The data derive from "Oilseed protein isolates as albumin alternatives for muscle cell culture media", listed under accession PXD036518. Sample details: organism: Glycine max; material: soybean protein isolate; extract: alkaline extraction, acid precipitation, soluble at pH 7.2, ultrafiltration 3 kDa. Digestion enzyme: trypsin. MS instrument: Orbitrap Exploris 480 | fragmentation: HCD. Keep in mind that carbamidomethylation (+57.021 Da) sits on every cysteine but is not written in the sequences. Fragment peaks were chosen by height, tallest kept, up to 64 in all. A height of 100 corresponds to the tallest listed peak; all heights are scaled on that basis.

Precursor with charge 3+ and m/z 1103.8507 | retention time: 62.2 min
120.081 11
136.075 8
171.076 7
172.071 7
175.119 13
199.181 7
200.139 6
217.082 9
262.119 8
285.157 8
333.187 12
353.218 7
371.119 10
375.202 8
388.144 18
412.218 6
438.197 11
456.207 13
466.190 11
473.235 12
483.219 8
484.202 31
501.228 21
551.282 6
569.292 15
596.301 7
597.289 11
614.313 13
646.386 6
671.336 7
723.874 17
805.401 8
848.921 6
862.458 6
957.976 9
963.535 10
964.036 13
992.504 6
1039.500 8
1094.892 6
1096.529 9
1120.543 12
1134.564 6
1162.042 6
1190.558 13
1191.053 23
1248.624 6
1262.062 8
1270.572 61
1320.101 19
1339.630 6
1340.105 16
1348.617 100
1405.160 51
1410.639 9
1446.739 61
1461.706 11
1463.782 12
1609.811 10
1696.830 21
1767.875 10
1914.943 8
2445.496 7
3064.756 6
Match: N(deam)TGNLLGVCGMNYFASYPTKEESETLVSAR
Conf.: 0.75
Other candidates: NTGN(deam)LLGVCGMNYFASYPTKEESETLVSAR (0.15)
Too few site-determining ions to place the modification firmly.
Observed mass: 3308.530 Da
Peak assignments under the best match: 120.081 F immonium; 136.075 Y immonium; 172.071 GN internal; 175.119 y1; 217.082 b2; 285.157 GNL internal; 333.187 y3; 371.119 b4-NH3; 388.144 b4; 473.235 a5; 483.219 b5-H2O; 484.202 b5-NH3; 501.228 b5; 596.301 b6-H2O; 597.289 b6-NH3; 614.313 b6; 646.386 y6; 671.336 b7; 723.874 y13(2+); 805.401 y14(2+); 848.921 y15(2+); 862.458 y8; 957.976 y17(2+); 1039.500 y18(2+); 1096.529 y19(2+); 1120.543 y10; 1162.042 y20(2+); 1190.558 y21(2+); 1191.053 y21(2+) M+1; 1248.624 y11; 1262.062 y22-NH3(2+); 1270.572 y22(2+); 1320.101 y23(2+); 1339.630 y24-H2O(2+); 1340.105 y24-NH3(2+); 1348.617 y24(2+); 1405.160 y25(2+); 1446.739 y13; 1461.706 y26(2+); 1609.811 y14; 1696.830 y15; 1767.875 y16; 1914.943 y17